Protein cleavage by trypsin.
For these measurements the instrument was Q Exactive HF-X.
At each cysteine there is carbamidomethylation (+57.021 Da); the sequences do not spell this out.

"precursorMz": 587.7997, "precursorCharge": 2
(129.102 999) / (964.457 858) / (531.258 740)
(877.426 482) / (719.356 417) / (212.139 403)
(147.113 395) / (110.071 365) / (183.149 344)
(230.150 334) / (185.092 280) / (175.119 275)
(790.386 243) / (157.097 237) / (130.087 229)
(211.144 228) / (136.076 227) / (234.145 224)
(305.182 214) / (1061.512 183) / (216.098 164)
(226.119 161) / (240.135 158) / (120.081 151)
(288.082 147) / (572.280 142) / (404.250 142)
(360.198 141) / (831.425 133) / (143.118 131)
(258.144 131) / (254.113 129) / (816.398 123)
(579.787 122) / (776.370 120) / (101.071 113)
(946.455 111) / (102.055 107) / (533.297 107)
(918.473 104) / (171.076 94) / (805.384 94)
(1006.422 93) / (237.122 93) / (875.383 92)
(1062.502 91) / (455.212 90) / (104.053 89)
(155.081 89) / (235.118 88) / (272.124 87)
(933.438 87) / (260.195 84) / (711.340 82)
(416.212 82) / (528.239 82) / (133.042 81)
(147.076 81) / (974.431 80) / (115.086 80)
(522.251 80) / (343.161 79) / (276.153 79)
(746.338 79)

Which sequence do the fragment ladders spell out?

The precursor appears at m/z 587.7997 with charge 2+; its neutral mass is 1173.585 Da.

From a start of water plus a proton (19.018), the y ions read from the C-terminal end:
y1 147.113: +128.095 = K
y2 234.145: +87.032 = S
y3 305.182: +71.037 = A
y4 404.250: +99.068 = V
y5 533.297: +129.047 = E
y7 719.356: +186.059 = a mass that would fit A + D, or E + G
y8 790.386: +71.030 = A
y9 877.426: +87.040 = S
y10 964.457: +87.031 = S
y11 1061.512: +97.055 = P
Step from the final y ion to the whole peptide (MH+): 113.08 = L/I

Sequence with mass gaps: LPSSA<gap 186.059>EVASK. Any L could be I.

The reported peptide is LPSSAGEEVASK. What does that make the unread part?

Gap 186.059 -> GE (186.064)
Peptide mass: 1173.588 Da (calculated).

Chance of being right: 99%
Peak assignments: 102.055 (Imm-E), 129.102 (y(1)-H2O), 130.087 (y(1)-NH3), 147.113 (y(1)), 157.097 (int. PS-CO), 183.149 (a(2)), 185.092 (int. PS), 211.144 (b(2)), 216.098 (int. SAG), 234.145 (y(2)), 240.135 (int. VAS-H2O), 254.113 (int. PSS-H2O), 258.144 (int. VAS), 272.124 (int. PSS), 305.182 (y(3)), 343.161 (int. PSSA), 404.250 (y(4)), 522.251 (y(11)-H2O 2+), 531.258 (y(11) 2+), 533.297 (y(5)), 719.356 (y(7)), 790.386 (y(8)), 877.426 (y(9)), 946.455 (y(10)-H2O), 964.457 (y(10)), 1061.512 (y(11))